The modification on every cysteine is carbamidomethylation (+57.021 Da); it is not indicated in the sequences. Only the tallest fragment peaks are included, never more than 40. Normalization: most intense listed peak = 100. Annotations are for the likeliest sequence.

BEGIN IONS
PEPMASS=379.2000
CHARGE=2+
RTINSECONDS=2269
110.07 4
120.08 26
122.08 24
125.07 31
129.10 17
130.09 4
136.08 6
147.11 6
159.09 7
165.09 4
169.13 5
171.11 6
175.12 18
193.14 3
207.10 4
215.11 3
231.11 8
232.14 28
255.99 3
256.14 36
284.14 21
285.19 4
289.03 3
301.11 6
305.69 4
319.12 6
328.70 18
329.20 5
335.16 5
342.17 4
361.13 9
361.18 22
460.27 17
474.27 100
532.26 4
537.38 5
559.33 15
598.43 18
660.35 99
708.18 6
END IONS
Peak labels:
| m/z | ion |
|---|---|
| 474.27 | y4 |
| 660.35 | y5 |
| 256.14 | a2 |
| 232.14 | y2 |
| 361.18 | y3 |
| 284.14 | b2 |
| 175.12 | y1 |
| 159.09 | imm W |
| 215.11 | y2-NH3 |
Putative peptide: PWLEGR (90%)
Monoisotopic mass: 756.3919 Da; Precursor mass error: -8.5 ppm; Explained intensity: 54%; Backbone bonds with an ion: 5 of 5; Neutral mass: 756.385 Da

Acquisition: The sample is from Homo sapiens. The fragmentation method was HCD.